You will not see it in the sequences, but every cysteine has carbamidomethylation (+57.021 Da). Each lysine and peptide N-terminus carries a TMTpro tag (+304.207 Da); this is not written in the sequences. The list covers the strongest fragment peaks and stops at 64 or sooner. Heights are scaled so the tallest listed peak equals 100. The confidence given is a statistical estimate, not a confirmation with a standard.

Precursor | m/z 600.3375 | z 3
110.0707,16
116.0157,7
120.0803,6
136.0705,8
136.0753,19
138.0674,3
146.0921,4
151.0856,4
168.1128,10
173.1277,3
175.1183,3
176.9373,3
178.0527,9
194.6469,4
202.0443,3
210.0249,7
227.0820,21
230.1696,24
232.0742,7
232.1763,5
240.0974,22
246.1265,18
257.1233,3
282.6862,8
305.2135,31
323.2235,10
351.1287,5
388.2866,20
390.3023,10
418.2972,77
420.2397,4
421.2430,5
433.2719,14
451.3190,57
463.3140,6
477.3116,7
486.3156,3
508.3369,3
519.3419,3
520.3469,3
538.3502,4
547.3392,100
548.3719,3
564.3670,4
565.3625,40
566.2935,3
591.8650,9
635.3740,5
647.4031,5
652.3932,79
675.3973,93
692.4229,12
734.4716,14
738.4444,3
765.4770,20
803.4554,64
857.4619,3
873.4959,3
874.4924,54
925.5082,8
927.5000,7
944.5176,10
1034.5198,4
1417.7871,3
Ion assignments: 451.3190 is y1; 565.3625 is y2; 652.3932 is y3; 765.4770 is y4; 925.5082 is y5; 418.2972 is b1; 547.3392 is b2; 675.3973 is b3; 803.4554 is b4; 874.4924 is b5; 1034.5198 is b6; 857.4619 is b5-NH3; 390.3023 is a1; 519.3419 is a2; 647.4031 is a3; 232.0742 is internal-AC; 257.1233 is internal-QQ; 305.2135 is intact tag
Leading candidate: LEQQACLSNK (prob. 99%)
Share of listed intensity explained: 64%
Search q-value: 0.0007
Protein match: SPARC/osteonectin, cwcv and kazal like domains proteoglycan 2 (Spock2, A0ABK0M3A9)
Observed mass: 1797.991 Da
Residues whose order the peaks leave open: none

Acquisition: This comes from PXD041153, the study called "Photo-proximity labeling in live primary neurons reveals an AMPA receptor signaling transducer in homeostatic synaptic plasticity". Taxonomy: Rattus norvegicus. Experimental condition: material: primary neurons. Enzyme used for proteolysis: trypsin. Source instrument: Orbitrap Exploris 480. Note that fragments of known charge are reported as if singly charged.